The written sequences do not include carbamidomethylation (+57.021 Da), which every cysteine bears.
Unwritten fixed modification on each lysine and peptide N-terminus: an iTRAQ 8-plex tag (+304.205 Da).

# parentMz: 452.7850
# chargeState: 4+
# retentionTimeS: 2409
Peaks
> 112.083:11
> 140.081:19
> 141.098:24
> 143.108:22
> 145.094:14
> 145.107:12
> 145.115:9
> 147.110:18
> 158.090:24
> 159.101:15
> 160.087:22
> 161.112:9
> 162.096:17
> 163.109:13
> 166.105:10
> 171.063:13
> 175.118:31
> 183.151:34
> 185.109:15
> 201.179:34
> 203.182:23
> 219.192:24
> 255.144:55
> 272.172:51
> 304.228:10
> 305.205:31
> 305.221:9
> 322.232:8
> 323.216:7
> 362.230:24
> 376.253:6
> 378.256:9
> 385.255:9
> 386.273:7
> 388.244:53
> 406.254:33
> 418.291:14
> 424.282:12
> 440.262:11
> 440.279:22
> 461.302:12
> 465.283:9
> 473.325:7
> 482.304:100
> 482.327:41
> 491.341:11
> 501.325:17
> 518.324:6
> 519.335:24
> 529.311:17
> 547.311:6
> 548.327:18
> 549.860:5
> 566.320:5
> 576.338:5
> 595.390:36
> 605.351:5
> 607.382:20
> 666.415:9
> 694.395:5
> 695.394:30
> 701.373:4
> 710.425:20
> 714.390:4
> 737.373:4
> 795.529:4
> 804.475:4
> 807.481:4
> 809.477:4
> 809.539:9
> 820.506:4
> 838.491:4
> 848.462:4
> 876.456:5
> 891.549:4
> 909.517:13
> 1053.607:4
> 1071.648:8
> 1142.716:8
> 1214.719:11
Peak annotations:
175.118,y1
272.172,y2
385.255,y3
482.304,y4
595.390,y5
710.425,y6
1142.716,y7
406.254,b1
519.335,b2
666.415,b3
549.860,b4++
607.382,b5++
158.090,y1-NH3
255.144,y2-NH3
465.283,y4-NH3
501.325,b2-H2O
491.341,a2
Peptide candidates:
1. TIFKDLPLPR, probability 99%
Modifications: only the fixed ones
Molecular formula: C71[13C]14H142N20[15N]2O20
Monoisotopic mass: 1807.1181 Da
Mass error: -4.0 ppm
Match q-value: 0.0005
Taxon: Mus musculus
Neutral mass: 1807.111 Da

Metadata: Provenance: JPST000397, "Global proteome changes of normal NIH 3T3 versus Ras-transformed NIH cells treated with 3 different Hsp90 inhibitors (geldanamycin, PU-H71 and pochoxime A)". The sample was taken from Mus musculus. An isogenic pair of normal and Ras-transformed NIH-3T3 mouse fibroblasts was used to test how three chemically different Hsp90 inhibitors (geldanamycin, PU-H71, pochoxime A) change the proteome, and whether transformed cells are more sensitive. Cells were treated at IC25 doses or with DMSO for 24 h, and the eight conditions were multiplexed with iTRAQ 8-plex in three biological experiments, each fractionated before LC-MS/MS. Sample conditions: material: cultured fibroblast cells; time: 24 h treatment; medium: DMEM with 10% fetal bovine serum; mixed in run: normal NIH-3T3 and Ras-transformed NIH-3T3 cells treated with vehicle (DMSO), geldanamycin, PU-H71 or pochoxime A. Protease used: trypsin. Data were collected on TripleTOF 5600.